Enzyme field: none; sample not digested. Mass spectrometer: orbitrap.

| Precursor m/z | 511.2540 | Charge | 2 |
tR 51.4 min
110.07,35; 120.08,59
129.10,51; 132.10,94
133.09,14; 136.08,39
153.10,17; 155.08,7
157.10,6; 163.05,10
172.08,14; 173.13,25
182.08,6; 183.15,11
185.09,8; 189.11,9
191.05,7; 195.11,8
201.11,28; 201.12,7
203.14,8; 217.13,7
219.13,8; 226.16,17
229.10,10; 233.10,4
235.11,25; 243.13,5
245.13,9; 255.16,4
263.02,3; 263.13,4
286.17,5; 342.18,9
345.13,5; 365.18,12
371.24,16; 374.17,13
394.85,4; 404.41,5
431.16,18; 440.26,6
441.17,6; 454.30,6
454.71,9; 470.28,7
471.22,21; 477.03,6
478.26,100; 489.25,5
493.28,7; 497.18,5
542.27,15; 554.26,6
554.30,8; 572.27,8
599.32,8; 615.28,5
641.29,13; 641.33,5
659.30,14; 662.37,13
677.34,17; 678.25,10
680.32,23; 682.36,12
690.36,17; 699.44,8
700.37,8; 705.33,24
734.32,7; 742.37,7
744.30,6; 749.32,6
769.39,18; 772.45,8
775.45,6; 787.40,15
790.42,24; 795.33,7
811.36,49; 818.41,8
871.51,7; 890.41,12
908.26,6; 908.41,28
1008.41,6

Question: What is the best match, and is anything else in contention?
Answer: KPPFETSCL [99%]

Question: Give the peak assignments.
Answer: 132.10 -> y1 | 235.11 -> y2 | 226.16 -> b2 | 470.28 -> b4 | 599.32 -> b5 | 700.37 -> b6 | 787.40 -> b7 | 890.41 -> b8 | 682.36 -> b6-18 | 769.39 -> b7-18 | 342.18 -> internal PPF | 374.17 -> internal PFE | 471.22 -> internal PPFE | 572.27 -> internal PPFET | 659.30 -> internal PPFETS | 120.08 -> Imm-F